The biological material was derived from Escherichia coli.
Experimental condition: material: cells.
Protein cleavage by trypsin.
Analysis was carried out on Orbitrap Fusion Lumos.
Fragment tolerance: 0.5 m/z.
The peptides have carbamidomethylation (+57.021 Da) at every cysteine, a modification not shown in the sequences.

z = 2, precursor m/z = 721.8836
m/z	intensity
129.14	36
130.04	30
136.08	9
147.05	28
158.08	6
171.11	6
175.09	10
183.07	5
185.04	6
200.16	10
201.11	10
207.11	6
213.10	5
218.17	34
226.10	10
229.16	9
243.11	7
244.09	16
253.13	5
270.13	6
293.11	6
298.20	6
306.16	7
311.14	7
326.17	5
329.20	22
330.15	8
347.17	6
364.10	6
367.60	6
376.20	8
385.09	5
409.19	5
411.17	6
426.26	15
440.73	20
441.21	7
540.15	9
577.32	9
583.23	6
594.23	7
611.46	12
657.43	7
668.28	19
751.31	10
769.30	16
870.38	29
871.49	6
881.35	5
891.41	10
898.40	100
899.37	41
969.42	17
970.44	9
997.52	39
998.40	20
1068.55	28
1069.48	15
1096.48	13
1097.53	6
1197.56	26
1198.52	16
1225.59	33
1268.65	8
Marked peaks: {"147.05": "y1", "218.17": "y2", "347.17": "y3", "185.04": "b1", "298.20": "b2", "426.26": "b3", "540.15": "b4", "611.46": "b5", "668.28": "b6", "769.30": "b7", "898.40": "b8", "997.52": "b9", "1096.48": "b10", "1225.59": "b11", "129.14": "y1-H2O", "200.16": "y2-H2O", "329.20": "y3-H2O", "657.43": "y6-NH3", "409.19": "b3-NH3", "594.23": "b5-NH3", "751.31": "b7-H2O", "881.35": "b8-NH3", "270.13": "a2", "583.23": "a5", "870.38": "a8", "1068.55": "a10", "1197.56": "a11", "1268.65": "a12", "899.37": "b8 isotope", "998.40": "b9 isotope", "1097.53": "b10 isotope"}
Peptide: (fo)-RIQNAGTEVVEAK
ID confidence: fairly high
PTMs: formylation on the N-terminus | Molecular formula: C60H103N19O22 | Calculated monoisotopic mass: 1441.7525 Da | Precursor error: +0.1 ppm | Share of listed intensity explained: 67% | Organism: Escherichia coli | Observed mass: 1441.753 Da